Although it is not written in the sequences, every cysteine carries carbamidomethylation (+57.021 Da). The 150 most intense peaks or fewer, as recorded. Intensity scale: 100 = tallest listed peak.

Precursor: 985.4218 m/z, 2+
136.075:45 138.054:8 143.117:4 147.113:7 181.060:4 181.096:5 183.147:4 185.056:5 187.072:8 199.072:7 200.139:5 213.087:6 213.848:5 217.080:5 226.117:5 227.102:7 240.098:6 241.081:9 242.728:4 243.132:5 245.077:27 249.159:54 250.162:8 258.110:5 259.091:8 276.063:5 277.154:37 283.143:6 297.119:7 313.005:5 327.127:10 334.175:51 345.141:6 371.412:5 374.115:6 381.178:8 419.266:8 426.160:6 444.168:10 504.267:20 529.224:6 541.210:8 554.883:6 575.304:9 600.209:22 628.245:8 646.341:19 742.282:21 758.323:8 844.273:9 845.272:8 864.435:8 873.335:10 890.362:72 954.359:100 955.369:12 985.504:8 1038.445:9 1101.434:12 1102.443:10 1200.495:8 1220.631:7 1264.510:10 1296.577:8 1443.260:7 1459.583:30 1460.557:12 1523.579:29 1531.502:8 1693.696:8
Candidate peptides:
* YIGISGDYFPDNSCM[Oxidation]SK (99%)
Modified residues: oxidation on M15 | Elemental formula: C85H124N20O30S2 | Intensity explained: 59% | Cleavages seen: 11 of 16 | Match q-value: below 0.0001 | Protein match: Uncharacterized protein (MEDL_51975, A0A8S3U0B4) | Species: Mytilus edulis | Precursor neutral mass: 1968.829 Da
Assigned peaks:
136.075  imm. Y
147.113  y1
213.087  internal PD
249.159  a2
250.162  a2 M+1
277.154  b2
327.127  internal PDN
334.175  b3
381.178  y3
541.210  y4
628.245  y5
742.282  y6
890.362  y8-CH4SO
954.359  y8
955.369  y8 M+1
1101.434  y9
1102.443  y9 M+1
1200.495  y10-CH4SO
1264.510  y10
1459.583  y13-CH4SO
1523.579  y13
1693.696  y15

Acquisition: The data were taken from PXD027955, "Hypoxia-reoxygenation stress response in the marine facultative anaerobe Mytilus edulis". Material from Mytilus edulis was analysed. The sample: material: digestive gland mitochondria; extract: phosphoprotein enrichment; treatment: hypoxia-reoxygenation (10 min anoxia, 15 min reoxygenation). The enzyme used for digestion was trypsin. The instrument in this experiment was Q Exactive.